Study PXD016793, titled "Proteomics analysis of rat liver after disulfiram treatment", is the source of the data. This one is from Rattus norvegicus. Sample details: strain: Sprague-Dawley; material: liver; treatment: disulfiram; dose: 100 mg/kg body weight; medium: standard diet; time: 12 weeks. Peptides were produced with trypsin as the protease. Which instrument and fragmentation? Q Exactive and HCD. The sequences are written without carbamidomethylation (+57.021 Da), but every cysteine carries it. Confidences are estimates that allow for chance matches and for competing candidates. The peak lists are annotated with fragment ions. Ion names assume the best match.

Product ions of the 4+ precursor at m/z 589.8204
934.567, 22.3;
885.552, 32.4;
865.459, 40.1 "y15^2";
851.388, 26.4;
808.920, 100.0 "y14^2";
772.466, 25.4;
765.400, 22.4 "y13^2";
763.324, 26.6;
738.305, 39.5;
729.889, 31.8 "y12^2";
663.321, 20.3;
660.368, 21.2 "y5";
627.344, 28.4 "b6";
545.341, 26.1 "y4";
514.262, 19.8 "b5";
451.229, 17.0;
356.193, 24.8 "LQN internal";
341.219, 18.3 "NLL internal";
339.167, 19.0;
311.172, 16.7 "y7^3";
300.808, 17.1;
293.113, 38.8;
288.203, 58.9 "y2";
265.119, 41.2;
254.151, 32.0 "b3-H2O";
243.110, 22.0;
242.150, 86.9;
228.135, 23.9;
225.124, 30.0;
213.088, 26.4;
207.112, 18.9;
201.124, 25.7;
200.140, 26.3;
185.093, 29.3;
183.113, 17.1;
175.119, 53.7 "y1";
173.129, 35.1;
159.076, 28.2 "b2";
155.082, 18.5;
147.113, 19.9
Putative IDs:
1. ASLQNLLSASQAQLRDDKELR (confidence 0.99)
Monoisotopic mass: 2355.2506 Da
Intensity explained: 43%
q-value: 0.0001
Protein match: Fumarylacetoacetase (Fah, P25093)